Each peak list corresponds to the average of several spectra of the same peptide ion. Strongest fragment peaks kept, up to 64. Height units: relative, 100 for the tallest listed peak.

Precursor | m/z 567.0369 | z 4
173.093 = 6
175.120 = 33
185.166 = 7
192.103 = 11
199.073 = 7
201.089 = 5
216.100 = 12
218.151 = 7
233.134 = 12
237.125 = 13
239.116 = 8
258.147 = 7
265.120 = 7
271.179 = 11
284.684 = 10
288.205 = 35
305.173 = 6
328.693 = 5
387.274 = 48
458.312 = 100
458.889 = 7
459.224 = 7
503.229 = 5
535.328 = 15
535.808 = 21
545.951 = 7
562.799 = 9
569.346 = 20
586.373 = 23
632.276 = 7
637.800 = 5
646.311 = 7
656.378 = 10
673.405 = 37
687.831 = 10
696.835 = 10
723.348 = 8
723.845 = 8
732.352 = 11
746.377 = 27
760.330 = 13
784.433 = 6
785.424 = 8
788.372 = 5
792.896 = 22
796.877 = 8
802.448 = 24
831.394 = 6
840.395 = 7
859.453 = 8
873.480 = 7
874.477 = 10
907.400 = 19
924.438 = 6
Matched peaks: 175.120 y1, 288.205 y2, 387.274 y3, 458.312 y4, 586.373 y5, 673.405 y6, 802.448 y7, 873.480 y8, 265.120 b2, 503.229 b4, 632.276 b5, 760.330 b6, 907.400 b7, 646.311 b10^2, 696.835 b11^2, 732.352 b12^2, 796.877 b13^2, 840.395 b14^2, 271.179 y2-NH3, 569.346 y5-NH3, 656.378 y6-NH3, 328.693 y6-NH3^2, 784.433 y7-H2O, 785.424 y7-NH3, 637.800 b10-NH3^2, 687.831 b11-H2O^2, 723.348 b12-H2O^2, 723.845 b12-NH3^2, 831.394 b14-H2O^2, 237.125 a2, 173.093 int(TA), 201.089 int(AE), 216.100 int(SQ), 239.116 int(TH)
Suggested sequence: YTTHEQFKQQTAESQAVIR, high, 99%
Bond coverage: 14 of 18 | Species: Escherichia coli | Order not shown by the fragments: Y1-T2, T3-H4, K8-Q10

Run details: Organism: Escherichia coli. The experiment used HCD for fragmentation.